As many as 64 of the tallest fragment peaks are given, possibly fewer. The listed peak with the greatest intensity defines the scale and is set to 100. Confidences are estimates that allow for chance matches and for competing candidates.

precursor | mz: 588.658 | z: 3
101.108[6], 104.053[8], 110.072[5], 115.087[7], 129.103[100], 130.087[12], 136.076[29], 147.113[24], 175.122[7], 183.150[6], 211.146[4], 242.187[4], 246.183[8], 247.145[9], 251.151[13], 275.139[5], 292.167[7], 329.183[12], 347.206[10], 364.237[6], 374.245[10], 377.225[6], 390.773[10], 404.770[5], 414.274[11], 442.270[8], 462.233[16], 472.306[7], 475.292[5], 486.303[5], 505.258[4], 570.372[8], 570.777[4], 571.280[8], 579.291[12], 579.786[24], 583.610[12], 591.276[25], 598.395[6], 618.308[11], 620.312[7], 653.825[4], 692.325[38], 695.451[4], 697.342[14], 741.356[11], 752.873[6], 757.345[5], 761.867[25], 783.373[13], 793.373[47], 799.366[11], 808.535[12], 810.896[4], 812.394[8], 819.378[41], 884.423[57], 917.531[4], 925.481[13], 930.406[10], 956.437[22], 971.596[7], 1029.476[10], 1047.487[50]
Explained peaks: 175.122 y(1) +R; 347.206 y(3) +AT; 462.233 y(4) +D; 591.276 y(5) +E; 692.325 y(6) +T; 793.373 y(7) +T; 956.437 y(8) +Y; 242.187 b(2) +IK; 598.395 b(5) +KVE; 695.451 b(6) +P; 808.535 b(7) +L; 404.770 b(7)++; 971.596 b(8) +Y; 486.303 b(8)++; 101.108 Imm-K; 136.076 Imm-Y
Interpretation: IKKVEPLYTTEDATR (99%)
Formula: C78H130N20O26
Calculated monoisotopic mass: 1762.9465 Da
Matched intensity: 27%
Bond coverage: 10 of 14
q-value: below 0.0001
Taxon: Nitratidesulfovibrio vulgaris
Measured neutral mass: 1762.952 Da
Further peaks fit a co-eluting peptide: KYTYNEMVK (2+, m/z 588.29): 147.113 y(1); 246.183 y(2); 292.167 b(2); 377.225 y(3); 620.312 y(5); 783.373 y(6); 799.366 b(6); 884.423 y(7); 930.406 b(7); 1029.476 b(8); 1047.487 y(8)

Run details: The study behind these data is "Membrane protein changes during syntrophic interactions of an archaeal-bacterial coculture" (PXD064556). The study's record names Nitratidesulfovibrio vulgaris str. Hildenborough and Methanococcus maripaludis S2. Sample conditions: material: whole cells; medium: CCMA medium, anaerobic, 37 °C; time: stationary phase. enzyme=trypsin. The measurements used Orbitrap Exploris 480 as the mass spectrometer and HCD for fragmentation.